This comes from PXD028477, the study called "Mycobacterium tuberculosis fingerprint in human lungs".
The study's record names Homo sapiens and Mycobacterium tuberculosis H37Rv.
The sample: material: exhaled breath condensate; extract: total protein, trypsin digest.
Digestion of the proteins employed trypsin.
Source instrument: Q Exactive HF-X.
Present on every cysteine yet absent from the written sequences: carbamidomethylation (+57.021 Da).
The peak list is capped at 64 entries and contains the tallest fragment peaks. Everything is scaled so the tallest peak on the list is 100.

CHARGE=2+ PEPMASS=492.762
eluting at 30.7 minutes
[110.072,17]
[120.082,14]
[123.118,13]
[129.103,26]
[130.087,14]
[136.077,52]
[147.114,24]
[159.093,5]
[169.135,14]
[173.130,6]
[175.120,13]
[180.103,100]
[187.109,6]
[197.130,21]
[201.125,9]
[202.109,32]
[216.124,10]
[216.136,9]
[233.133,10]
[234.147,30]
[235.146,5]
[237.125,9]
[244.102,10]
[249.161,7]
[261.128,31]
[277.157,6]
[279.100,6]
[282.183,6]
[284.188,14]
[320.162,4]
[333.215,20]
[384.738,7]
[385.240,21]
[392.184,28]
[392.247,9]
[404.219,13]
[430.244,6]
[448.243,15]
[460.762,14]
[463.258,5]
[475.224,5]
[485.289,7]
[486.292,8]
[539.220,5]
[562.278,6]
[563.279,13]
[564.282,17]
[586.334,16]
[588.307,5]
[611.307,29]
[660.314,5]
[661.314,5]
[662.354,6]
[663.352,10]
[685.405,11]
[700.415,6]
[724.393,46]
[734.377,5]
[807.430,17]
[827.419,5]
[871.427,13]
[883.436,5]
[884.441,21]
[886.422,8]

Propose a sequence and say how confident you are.
LM(ox)IYDVSK [0.99]

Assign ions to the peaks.
* 129.103 = y1-H2O+
* 130.087 = y1-NH3+
* 136.077 = imm. Y
* 147.114 = y1+
* 197.130 = b2-CH4SO+
* 216.136 = y2-H2O+
* 233.133 = a2+
* 234.147 = y2+
* 261.128 = b2+
* 333.215 = y3+
* 392.184 = int IYD
* 448.243 = y4+
* 460.762 = prec-CH4SO++
* 539.220 = int M(ox)IYD
* 588.307 = b5-CH4SO+
* 611.307 = y5+
* 724.393 = y6+
* 807.430 = y7-CH4SO+
* 871.427 = y7+

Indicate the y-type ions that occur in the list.
y1, y2, y3, y4, y5, y6 and y7.

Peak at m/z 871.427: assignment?
The signal at m/z 871.427 corresponds to y7+, namely the last 7 residues (MIYDVSK), charge 1+.

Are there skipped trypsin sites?
Zero missed sites.